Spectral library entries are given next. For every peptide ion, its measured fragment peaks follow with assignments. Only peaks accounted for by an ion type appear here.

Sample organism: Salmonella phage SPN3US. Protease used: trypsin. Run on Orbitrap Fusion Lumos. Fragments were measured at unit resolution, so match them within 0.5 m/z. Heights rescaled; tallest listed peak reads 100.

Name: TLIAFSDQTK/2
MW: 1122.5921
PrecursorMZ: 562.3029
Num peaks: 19
120.24 8 imm. F
129.15 10 y(1)-H2O
147.24 8 y(1)
187.23 100 a(2)
215.18 62 b(2)
248.17 6 y(2)
328.22 12 b(3)
358.24 5 y(3)-H2O
359.24 9 y(3)-NH3
376.22 8 y(3)
399.30 5 b(4)
491.25 8 y(4)
553.58 9 precursor-H2O 2+
578.23 18 y(5)
725.27 39 y(6)
796.34 54 y(7)
797.28 5 y(7) iso1
909.42 42 y(8)
910.42 4 y(8) iso1
Assignment confidence: confident

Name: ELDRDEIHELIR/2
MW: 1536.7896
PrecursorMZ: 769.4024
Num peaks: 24
110.10 9 imm. H
175.13 32 y(1)
215.13 8 a(2)
288.17 6 y(2)
401.29 17 y(3)
504.73 10 b(8) 2+
514.28 6 b(4)
530.32 6 y(4)
569.33 26 b(9) 2+
590.89 44 y(9) 2+
625.93 17 b(10) 2+
629.30 10 b(5)
667.37 11 y(5)
682.34 5 b(11) 2+
705.03 31 y(11) 2+
730.40 6 a(6)
758.31 8 b(6)
760.56 100 precursor-H2O 2+
780.39 11 y(6)
871.34 8 b(7)
909.39 10 y(7)
1008.43 5 b(8)
1024.44 8 y(8)
1137.40 6 b(9)
Assignment confidence: confident

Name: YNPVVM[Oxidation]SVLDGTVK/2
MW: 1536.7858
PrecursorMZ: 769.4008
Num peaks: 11
129.09 19 y(1)-H2O
147.11 22 y(1)
278.13 59 b(2)
404.27 33 y(4)
519.32 19 y(5)
630.89 100 y(12) 2+
632.31 26 y(6)
818.43 37 y(8)
965.47 41 y(9)
1064.49 50 y(10)
1260.56 22 y(12)
Assignment confidence: confident